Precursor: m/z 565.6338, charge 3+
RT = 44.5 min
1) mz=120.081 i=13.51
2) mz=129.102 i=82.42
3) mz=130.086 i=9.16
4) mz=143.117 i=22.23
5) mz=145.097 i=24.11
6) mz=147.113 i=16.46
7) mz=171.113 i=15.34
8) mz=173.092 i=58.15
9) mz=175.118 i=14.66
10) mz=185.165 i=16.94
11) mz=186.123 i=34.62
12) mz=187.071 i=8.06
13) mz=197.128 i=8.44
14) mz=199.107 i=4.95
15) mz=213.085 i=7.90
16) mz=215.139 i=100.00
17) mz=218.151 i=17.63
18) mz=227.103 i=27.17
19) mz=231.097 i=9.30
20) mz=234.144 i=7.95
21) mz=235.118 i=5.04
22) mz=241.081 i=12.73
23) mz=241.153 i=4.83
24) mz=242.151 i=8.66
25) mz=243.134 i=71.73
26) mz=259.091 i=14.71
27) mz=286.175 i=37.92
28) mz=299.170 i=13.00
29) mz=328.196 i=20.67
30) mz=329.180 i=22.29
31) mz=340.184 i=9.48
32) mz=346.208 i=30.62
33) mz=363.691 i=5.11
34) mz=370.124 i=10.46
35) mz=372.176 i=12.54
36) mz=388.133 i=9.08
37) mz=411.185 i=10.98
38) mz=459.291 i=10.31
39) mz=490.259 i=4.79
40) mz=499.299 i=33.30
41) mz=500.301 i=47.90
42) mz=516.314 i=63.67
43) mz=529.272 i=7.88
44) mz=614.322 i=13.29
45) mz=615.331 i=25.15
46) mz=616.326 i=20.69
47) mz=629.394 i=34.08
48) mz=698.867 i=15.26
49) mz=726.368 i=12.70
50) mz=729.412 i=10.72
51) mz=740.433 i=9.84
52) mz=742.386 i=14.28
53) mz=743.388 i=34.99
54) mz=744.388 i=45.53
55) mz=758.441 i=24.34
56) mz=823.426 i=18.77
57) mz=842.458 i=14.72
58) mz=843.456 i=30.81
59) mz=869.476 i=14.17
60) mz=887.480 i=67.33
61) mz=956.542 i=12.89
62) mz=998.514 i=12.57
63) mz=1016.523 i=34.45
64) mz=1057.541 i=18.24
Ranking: {"[Acetyl]-AGKPELPHGYLGAQSK": 0.85}
Calculated monoisotopic mass: 1693.8788 Da | Residues whose order the peaks leave open: A1-K3, P4-L6, P7-H8, G9-L11, G12-Q14
Fragment assignments: 147.113 is y1 | 234.144 is y2 | 490.259 is y5 | 823.426 is y8 | 1057.541 is y10 | 529.272 is y10++ | 698.867 is y13++ | 299.170 is b3 | 129.102 is y1-H2O | 130.086 is y1-NH3 | 173.092 is y3-NH3++
Likely interfering peptide: IEEELGIQAK [z=2] - 218.151 is y2 | 243.134 is b2 | 346.208 is y3 | 372.176 is b3 | 459.291 is y4 | 516.314 is y5 | 629.394 is y6 | 758.441 is y7 | 887.480 is y8 | 1016.523 is y9

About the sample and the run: Sample organism: Dreissena polymorpha. The enzyme used for digestion was trypsin. Spectra from Q Exactive HF.